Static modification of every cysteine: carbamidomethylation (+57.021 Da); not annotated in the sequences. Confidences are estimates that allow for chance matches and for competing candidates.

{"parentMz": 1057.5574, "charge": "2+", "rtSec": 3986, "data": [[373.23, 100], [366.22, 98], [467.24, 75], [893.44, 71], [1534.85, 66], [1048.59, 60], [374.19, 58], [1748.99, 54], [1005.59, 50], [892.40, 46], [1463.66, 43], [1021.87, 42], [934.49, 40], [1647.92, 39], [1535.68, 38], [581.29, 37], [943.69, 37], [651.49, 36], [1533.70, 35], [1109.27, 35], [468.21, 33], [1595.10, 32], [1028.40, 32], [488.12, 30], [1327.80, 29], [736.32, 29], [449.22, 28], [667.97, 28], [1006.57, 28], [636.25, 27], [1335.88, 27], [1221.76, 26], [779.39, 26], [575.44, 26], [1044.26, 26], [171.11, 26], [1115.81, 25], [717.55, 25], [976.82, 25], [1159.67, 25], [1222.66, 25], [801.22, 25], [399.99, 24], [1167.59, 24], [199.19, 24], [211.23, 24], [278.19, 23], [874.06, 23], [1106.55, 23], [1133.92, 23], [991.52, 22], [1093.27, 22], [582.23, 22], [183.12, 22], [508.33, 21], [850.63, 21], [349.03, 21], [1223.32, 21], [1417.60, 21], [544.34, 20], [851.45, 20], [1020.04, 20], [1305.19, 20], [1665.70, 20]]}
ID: unassigned
Neutral mass: 2113.100 Da

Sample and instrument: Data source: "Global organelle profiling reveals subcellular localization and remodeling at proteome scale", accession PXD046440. Species listed for the study: Homo sapiens and Human coronavirus OC43. Recorded for this sample: strain: HEK293; material: cells. Proteins were cut into peptides with trypsin. Spectra from Orbitrap Fusion Lumos, fragmentation method HCD. Fragments were measured at unit resolution, so match them within 0.5 m/z.